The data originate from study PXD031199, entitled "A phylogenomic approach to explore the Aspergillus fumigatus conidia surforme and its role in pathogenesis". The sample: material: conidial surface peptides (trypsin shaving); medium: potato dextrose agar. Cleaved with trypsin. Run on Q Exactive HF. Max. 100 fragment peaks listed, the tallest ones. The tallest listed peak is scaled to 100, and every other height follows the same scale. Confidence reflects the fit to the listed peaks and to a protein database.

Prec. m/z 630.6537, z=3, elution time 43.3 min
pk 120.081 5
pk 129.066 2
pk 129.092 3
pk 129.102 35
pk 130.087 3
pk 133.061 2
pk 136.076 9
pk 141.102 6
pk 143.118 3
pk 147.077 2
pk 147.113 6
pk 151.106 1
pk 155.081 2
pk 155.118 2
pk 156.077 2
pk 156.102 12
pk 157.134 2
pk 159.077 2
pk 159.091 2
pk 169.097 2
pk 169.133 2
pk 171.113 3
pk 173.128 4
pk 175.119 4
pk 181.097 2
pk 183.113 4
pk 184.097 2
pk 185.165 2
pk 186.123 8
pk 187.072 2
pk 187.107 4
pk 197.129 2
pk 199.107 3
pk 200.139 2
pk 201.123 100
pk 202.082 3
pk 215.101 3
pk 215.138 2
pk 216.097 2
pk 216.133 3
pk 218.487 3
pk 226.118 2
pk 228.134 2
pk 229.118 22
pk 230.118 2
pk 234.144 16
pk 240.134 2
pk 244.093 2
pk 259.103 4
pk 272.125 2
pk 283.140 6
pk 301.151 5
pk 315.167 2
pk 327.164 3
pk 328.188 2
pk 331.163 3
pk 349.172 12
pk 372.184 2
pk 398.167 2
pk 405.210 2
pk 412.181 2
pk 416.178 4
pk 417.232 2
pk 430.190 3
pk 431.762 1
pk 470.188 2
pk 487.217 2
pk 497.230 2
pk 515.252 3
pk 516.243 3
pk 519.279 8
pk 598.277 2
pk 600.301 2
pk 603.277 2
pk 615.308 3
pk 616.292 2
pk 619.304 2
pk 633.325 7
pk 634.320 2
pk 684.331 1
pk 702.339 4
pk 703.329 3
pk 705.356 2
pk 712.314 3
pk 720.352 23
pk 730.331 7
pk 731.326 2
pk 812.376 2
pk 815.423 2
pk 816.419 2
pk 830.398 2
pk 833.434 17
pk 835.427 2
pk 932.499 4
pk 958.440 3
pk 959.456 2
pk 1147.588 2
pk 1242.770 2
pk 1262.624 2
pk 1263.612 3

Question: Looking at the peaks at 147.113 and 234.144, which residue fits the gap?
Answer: The match is serine (S): gap 87.031, residue mass 87.032.

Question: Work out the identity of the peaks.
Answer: 201.123 a2 | 129.102 y1-H2O | 720.352 y7 | 229.118 b2 | 833.434 y8 | 234.144 y2 | 349.172 y3 | 186.123 GK internal | 519.279 y5 | 633.325 y6 | 147.113 y1 | 301.151 DGK internal | 932.499 y9 | 416.178 DGKD internal | 702.339 y7-H2O | 187.107 VD-CO internal | 259.103 SNG internal | 216.133 y2-H2O | 703.329 y7-NH3 | 130.087 y1-NH3 | 615.308 y6-H2O | 143.118 GL-CO internal | 331.163 y3-H2O | 215.101 VD internal | 430.190 DSQV internal | 202.082 SN internal | 171.113 GL internal | 958.440 b9 | 1262.624 y12 | 616.292 y6-NH3 | 830.398 b8 | 816.419 y8-NH3 | 216.097 SQ internal | 372.184 b7 2+ | 272.125 VDG internal | 815.423 y8-H2O | 315.167 SQV internal | 200.139 QV-CO internal | 1147.588 y11 | 812.376 b8-H2O | 228.134 QV internal | 328.188 b3

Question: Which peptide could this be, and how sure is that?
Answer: DIVDGKDSQVLSNGLDSK (very high)

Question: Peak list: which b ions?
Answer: b2, b3, b7, b8 and b9.